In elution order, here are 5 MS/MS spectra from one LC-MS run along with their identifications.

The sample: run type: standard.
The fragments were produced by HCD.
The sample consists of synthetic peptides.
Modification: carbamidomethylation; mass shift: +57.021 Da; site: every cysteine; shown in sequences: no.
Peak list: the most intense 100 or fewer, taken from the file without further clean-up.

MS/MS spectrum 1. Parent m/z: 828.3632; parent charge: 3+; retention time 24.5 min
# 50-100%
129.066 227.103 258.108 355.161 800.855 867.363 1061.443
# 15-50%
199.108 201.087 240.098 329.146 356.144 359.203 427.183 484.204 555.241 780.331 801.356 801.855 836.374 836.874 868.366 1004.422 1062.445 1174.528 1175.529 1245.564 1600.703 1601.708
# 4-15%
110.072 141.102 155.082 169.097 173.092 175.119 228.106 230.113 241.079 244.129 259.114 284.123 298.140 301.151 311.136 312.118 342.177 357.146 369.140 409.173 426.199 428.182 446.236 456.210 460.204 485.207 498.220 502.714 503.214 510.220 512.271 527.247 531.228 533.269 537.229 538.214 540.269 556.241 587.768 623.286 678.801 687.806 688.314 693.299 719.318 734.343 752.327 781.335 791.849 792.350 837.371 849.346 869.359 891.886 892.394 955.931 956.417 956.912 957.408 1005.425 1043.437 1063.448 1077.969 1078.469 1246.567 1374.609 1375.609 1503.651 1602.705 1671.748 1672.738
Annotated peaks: 258.108 [b(3)] | 129.066 [b(2)] | 1061.443 [y(10)] | 227.103 [int(PE)] | 867.363 [y(8)] | 800.855 [y(15)²⁺] | 355.161 [int(PEQ)] | 1600.703 [y(15)] | 801.356 [y(15)²⁺ 13C] | 199.108 [int(PE-CO)] | 1062.445 [y(10) 13C] | 1601.708 [y(15) 13C] | 427.183 [int(EAPE)] | 356.144 [int(PEE)] | 1174.528 [y(11)] | 1004.422 [y(9)] | 484.204 [int(PEQE)] | 780.331 [y(7)] | 329.146 [b(4)] | 555.241 [b(6)] | 201.087 [int(AE)] | 240.098 [b(3)-H2O] | 1245.564 [y(12)] | 836.374 [y(16)²⁺] | 868.366 [y(8) 13C] | 359.203 [y(3)] | 801.855 [y(15)²⁺ 13C2] | 836.874 [y(16)²⁺ 13C] | 1175.529 [y(11) 13C] | 527.247 [a(6)] | 1602.705 [y(15) 13C2] | 956.417 [y(18)-NH3²⁺] | 1374.609 [y(13)] | 1005.425 [y(9) 13C] | 1246.567 [y(12) 13C] | 110.072 [H immonium] | 781.335 [y(7) 13C] | 693.299 [y(6)] | 230.113 [a(3)] | 956.912 [y(18)-NH3²⁺ 13C] | 791.849 [y(15)-H2O²⁺] | 1063.448 [y(10) 13C2] | 502.714 [y(9)²⁺] | 311.136 [b(4)-H2O] | 533.269 [y(5)] | 446.236 [y(4)] | 259.114 [b(3) 13C] | 687.806 [y(13)²⁺] | 342.177 [y(3)-NH3] | 792.350 [y(15)-H2O²⁺ 13C] | 169.097 [int(AP)] | 298.140 [int(EAP)] | 837.371 [y(16)²⁺ 13C2] | 531.228 [y(10)²⁺] | 623.286 [y(12)²⁺] | 141.102 [int(AP-CO)] | 1375.609 [y(13) 13C] | 556.241 [b(6) 13C] | 1671.748 [y(16)] | 426.199 [b(5)] | 228.106 [int(PE) 13C] | 175.119 [y(1)] | 173.092 [int(AE-CO)] | 485.207 [int(PEQE) 13C] | 540.269 [int(PEEAL)] | 301.151 [a(4)] | 1503.651 [y(14)] | 1672.738 [y(16) 13C] | 428.182 [int(EAPE) 13C] | 1078.469 [y(20)²⁺ 13C] | 892.394 [y(17)-H2O²⁺ 13C] | 678.801 [y(13)-H2O²⁺] | 891.886 [y(17)-H2O²⁺] | 357.146 [int(PEE) 13C] | 752.327 [y(14)²⁺] | 957.408 [y(18)-NH3²⁺ 13C2] | 1043.437 [y(10)-H2O] | 1077.969 [y(20)²⁺] | 503.214 [y(9)²⁺ 13C] | 537.229 [b(6)-H2O] | 587.768 [y(11)²⁺] | 849.346 [y(8)-H2O]
Rank 1: GAEAPEQEAPEEALGHSSCSSPSR
Estimated confidence: high, 99%
Could also be: none
Modified residues: only the fixed ones; Elemental formula: C99H155N31O42S; Calculated monoisotopic mass: 2482.0667 Da

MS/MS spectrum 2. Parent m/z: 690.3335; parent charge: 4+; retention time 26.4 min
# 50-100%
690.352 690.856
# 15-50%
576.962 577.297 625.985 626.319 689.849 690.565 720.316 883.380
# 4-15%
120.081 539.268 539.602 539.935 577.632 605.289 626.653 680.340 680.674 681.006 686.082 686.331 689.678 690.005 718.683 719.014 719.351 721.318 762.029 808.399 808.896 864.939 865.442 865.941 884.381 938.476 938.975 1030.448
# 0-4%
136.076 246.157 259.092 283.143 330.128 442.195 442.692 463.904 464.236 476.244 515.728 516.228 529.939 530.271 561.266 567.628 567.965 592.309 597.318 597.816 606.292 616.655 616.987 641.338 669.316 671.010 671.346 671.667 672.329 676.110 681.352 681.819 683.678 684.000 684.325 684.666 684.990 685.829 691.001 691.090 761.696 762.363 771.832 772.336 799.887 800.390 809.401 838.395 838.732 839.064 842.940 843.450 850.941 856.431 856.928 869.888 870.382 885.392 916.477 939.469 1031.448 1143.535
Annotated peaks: 576.962 [b(16)³⁺] | 626.319 [b(17)³⁺ 13C] | 577.297 [b(16)³⁺ 13C] | 625.985 [b(17)³⁺] | 720.316 [y(6)] | 883.380 [y(7)] | 539.268 [b(15)³⁺] | 864.939 [b(16)²⁺] | 680.674 [b(18)³⁺ 13C] | 539.602 [b(15)³⁺ 13C] | 865.442 [b(16)²⁺ 13C] | 719.014 [b(19)³⁺ 13C] | 808.399 [b(15)²⁺] | 626.653 [b(17)³⁺ 13C2] | 680.340 [b(18)³⁺] | 938.476 [b(17)²⁺] | 577.632 [b(16)³⁺ 13C2] | 718.683 [b(19)³⁺] | 808.896 [b(15)²⁺ 13C] | 938.975 [b(17)²⁺ 13C] | 884.381 [y(7) 13C] | 681.006 [b(18)³⁺ 13C2] | 1030.448 [y(8)] | 605.289 [y(5)] | 686.331 [parent-NH3⁴⁺ 13C] | 865.941 [b(16)²⁺ 13C2] | 686.082 [parent-NH3⁴⁺] | 120.081 [F immonium] | 719.351 [b(19)³⁺ 13C2] | 721.318 [y(6) 13C] | 762.029 [b(20)³⁺ 13C] | 539.935 [b(15)³⁺ 13C2] | 136.076 [Y immonium] | 476.244 [y(4)] | 939.469 [b(17)²⁺ 13C2] | 685.829 [parent-H2O⁴⁺] | 1031.448 [y(8) 13C] | 809.401 [b(15)²⁺ 13C2] | 442.195 [y(7)²⁺] | 761.696 [b(20)³⁺] | 515.728 [y(8)²⁺] | 838.732 [b(22)³⁺ 13C] | 463.904 [b(13)³⁺] | 246.157 [y(2)] | 762.363 [b(20)³⁺ 13C2] | 799.887 [b(15)-NH3²⁺] | 856.928 [b(16)-NH3²⁺ 13C] | 856.431 [b(16)-NH3²⁺] | 464.236 [b(13)³⁺ 13C] | 800.390 [b(15)-NH3²⁺ 13C] | 442.692 [y(7)²⁺ 13C] | 839.064 [b(22)³⁺ 13C2] | 606.292 [y(5) 13C] | 516.228 [y(8)²⁺ 13C] | 885.392 [y(7) 13C2] | 838.395 [b(22)³⁺] | 1143.535 [y(9)]
Rank 1: MASRGRRPEHGGPPELFYDETEAR
Estimated confidence: high, 99%
Could also be: none
Modified residues: none; Elemental formula: C117H180N38O38S; Calculated monoisotopic mass: 2757.3041 Da

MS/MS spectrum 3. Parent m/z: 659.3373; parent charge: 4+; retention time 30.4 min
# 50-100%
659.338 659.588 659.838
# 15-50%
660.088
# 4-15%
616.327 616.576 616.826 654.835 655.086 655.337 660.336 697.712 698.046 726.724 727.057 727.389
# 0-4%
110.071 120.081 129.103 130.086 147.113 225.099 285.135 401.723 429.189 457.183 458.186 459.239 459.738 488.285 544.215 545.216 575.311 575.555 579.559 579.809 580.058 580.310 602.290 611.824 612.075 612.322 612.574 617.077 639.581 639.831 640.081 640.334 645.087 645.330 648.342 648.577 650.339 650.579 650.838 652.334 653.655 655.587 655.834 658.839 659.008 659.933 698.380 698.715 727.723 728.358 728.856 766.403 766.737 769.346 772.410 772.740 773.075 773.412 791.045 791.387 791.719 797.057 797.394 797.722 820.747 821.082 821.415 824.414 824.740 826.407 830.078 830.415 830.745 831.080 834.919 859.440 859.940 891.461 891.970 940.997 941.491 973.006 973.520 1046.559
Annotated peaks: 659.588 [parent⁴⁺ 13C] | 659.838 [parent⁴⁺ 13C2] | 659.338 [parent⁴⁺] | 660.088 [parent⁴⁺ 13C3] | 655.086 [parent-NH3⁴⁺] | 616.576 [y(22)⁴⁺ 13C] | 655.337 [parent-NH3⁴⁺ 13C] | 727.057 [y(20)³⁺ 13C] | 654.835 [parent-H2O⁴⁺] | 726.724 [y(20)³⁺] | 616.826 [y(22)⁴⁺ 13C2] | 616.327 [y(22)⁴⁺] | 698.046 [y(19)³⁺ 13C] | 697.712 [y(19)³⁺] | 727.389 [y(20)³⁺ 13C2] | 655.587 [parent-NH3⁴⁺ 13C2] | 698.380 [y(19)³⁺ 13C2] | 579.809 [y(21)⁴⁺ 13C] | 830.415 [b(23)³⁺ 13C] | 617.077 [y(22)⁴⁺ 13C3] | 579.559 [y(21)⁴⁺] | 580.058 [y(21)⁴⁺ 13C2] | 830.078 [b(23)³⁺] | 830.745 [b(23)³⁺ 13C2] | 727.723 [y(20)³⁺ 13C3] | 772.740 [y(21)³⁺ 13C] | 544.215 [b(5)] | 457.183 [b(4)] | 459.239 [y(8)²⁺] | 772.410 [y(21)³⁺] | 797.394 [b(22)³⁺ 13C] | 147.113 [y(1)] | 773.075 [y(21)³⁺ 13C2] | 698.715 [y(19)³⁺ 13C3] | 797.722 [b(22)³⁺ 13C2] | 429.189 [a(4)] | 120.081 [F immonium] | 728.358 [y(13)²⁺] | 580.310 [y(21)⁴⁺ 13C3] | 797.057 [b(22)³⁺] | 129.103 [y(1)-H2O] | 459.738 [y(8)²⁺ 13C] | 773.412 [y(21)³⁺ 13C3] | 940.997 [y(17)²⁺] | 655.834 [parent-NH3⁴⁺ 13C3] | 831.080 [b(23)³⁺ 13C3] | 285.135 [int(FH)] | 859.440 [b(16)²⁺] | 891.461 [y(16)²⁺] | 130.086 [y(1)-NH3] | 110.071 [H immonium] | 728.856 [y(13)²⁺ 13C] | 859.940 [b(16)²⁺ 13C] | 401.723 [y(7)²⁺] | 941.491 [y(17)²⁺ 13C] | 645.087 [y(23)⁴⁺] | 225.099 [int(HS)] | 826.407 [y(15)-NH3²⁺] | 545.216 [b(5) 13C] | 458.186 [b(4) 13C] | 891.970 [y(16)²⁺ 13C] | 834.919 [y(15)²⁺]
Rank 1: GDFHSPIVLGRPPNTEDRESPSVK
Estimated confidence: fairly high, 90%
Could also be: none
Modified residues: none; Elemental formula: C114H180N34O38; Calculated monoisotopic mass: 2633.3198 Da

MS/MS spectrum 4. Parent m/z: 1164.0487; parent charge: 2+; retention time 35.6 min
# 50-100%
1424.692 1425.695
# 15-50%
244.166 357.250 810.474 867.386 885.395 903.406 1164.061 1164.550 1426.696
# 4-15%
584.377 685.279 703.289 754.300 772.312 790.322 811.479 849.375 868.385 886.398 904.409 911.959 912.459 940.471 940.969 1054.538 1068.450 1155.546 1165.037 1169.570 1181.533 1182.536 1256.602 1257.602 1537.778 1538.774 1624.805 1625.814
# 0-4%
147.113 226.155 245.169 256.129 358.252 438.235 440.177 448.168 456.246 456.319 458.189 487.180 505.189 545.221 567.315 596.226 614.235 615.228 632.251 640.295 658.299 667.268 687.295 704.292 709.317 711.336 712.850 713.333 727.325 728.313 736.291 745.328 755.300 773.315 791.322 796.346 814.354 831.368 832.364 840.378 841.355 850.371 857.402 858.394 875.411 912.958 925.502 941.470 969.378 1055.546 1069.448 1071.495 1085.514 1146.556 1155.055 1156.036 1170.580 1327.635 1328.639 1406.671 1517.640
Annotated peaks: 1424.692 [y(14)] | 1425.695 [y(14) 13C] | 885.395 [b(10)-H2O] | 244.166 [y(2)] | 810.474 [y(8)] | 903.406 [b(10)] | 1426.696 [y(14) 13C2] | 357.250 [y(3)] | 886.398 [b(10)-H2O 13C] | 811.479 [y(8) 13C] | 904.409 [b(10) 13C] | 772.312 [b(9)-H2O] | 940.969 [y(19)²⁺ 13C] | 1537.778 [y(15)] | 912.459 [y(18)²⁺ 13C] | 940.471 [y(19)²⁺] | 1256.602 [y(12)] | 790.322 [b(9)] | 1538.774 [y(15) 13C] | 911.959 [y(18)²⁺] | 703.289 [b(8)] | 584.377 [y(6)] | 1624.805 [y(16)] | 1169.570 [y(11)] | 685.279 [b(8)-H2O] | 1257.602 [y(12) 13C] | 1625.814 [y(16) 13C] | 1054.538 [y(10)] | 456.319 [y(4)] | 615.228 [int(PASDED)] | 925.502 [y(9)] | 875.411 [a(10)] | 941.470 [y(19)²⁺ 13C2] | 245.169 [y(2) 13C] | 567.315 [int(PTSLPA)] | 226.155 [y(2)-H2O] | 773.315 [b(9)-H2O 13C] | 1327.635 [y(13)] | 912.958 [y(18)²⁺ 13C2] | 712.850 [y(14)²⁺] | 1170.580 [y(11) 13C] | 1071.495 [b(12)] | 448.168 [b(5)] | 487.180 [b(6)-H2O] | 358.252 [y(3) 13C] | 791.322 [b(9) 13C] | 1055.546 [y(10) 13C] | 1406.671 [y(14)-H2O] | 505.189 [b(6)] | 256.129 [int(GPT)] | 1328.639 [y(13) 13C] | 704.292 [b(8) 13C] | 147.113 [y(1)]
Rank 1: ASSSDGPTSLPASDEDPEGAVLPK
Estimated confidence: high, 99%
Could also be: none
Modified residues: none; Elemental formula: C97H155N25O41; Calculated monoisotopic mass: 2326.0812 Da

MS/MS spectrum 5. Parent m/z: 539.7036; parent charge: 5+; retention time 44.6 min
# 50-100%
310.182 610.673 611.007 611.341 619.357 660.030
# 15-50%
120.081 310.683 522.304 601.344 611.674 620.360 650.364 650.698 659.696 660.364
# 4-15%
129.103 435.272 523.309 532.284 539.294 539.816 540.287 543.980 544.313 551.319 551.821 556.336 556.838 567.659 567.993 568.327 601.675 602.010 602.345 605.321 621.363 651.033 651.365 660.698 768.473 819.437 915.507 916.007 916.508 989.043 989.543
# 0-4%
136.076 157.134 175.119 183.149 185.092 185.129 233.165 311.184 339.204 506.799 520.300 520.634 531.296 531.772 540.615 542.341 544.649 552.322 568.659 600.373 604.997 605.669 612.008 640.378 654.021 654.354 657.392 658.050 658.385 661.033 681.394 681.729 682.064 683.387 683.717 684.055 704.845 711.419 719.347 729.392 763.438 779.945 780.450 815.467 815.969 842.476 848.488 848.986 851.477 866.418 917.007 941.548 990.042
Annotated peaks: 611.007 [b(17)³⁺ 13C] | 610.673 [b(17)³⁺] | 619.357 [y(5)] | 660.030 [b(18)³⁺ 13C] | 611.341 [b(17)³⁺ 13C2] | 310.182 [y(5)²⁺] | 659.696 [b(18)³⁺] | 660.364 [b(18)³⁺ 13C2] | 620.360 [y(5) 13C] | 601.344 [y(5)-H2O] | 522.304 [y(4)] | 310.683 [y(5)²⁺ 13C] | 120.081 [F immonium] | 611.674 [b(17)³⁺ 13C3] | 567.659 [b(16)³⁺] | 660.698 [b(18)³⁺ 13C3] | 567.993 [b(16)³⁺ 13C] | 915.507 [b(17)²⁺] | 916.007 [b(17)²⁺ 13C] | 543.980 [b(15)³⁺] | 556.336 [b(10)²⁺] | 435.272 [y(3)] | 602.345 [y(5)-H2O 13C] | 523.309 [y(4) 13C] | 544.313 [b(15)³⁺ 13C] | 916.508 [b(17)²⁺ 13C2] | 568.327 [b(16)³⁺ 13C2] | 989.543 [b(18)²⁺ 13C] | 989.043 [b(18)²⁺] | 621.363 [y(5) 13C2] | 556.838 [b(10)²⁺ 13C] | 768.473 [b(7)] | 520.300 [b(14)³⁺] | 520.634 [b(14)³⁺ 13C] | 311.184 [y(5)²⁺ 13C2] | 990.042 [b(18)²⁺ 13C2] | 640.378 [b(6)] | 544.649 [b(15)³⁺ 13C2] | 917.007 [b(17)²⁺ 13C3] | 780.450 [b(14)²⁺ 13C] | 815.467 [b(15)²⁺] | 175.119 [y(1)] | 779.945 [b(14)²⁺] | 185.092 [int(PS)] | 568.659 [b(16)³⁺ 13C3] | 842.476 [b(16)-NH3²⁺] | 339.204 [b(3)-NH3] | 506.799 [b(9)²⁺] | 815.969 [b(15)²⁺ 13C] | 711.419 [b(13)²⁺]
Rank 1: KLNVNAKPFVPNVHAAEFVPSFLR
Estimated confidence: high, 99%
Could also be: none
Modified residues: none; Elemental formula: C127H196N34O31; Calculated monoisotopic mass: 2693.4806 Da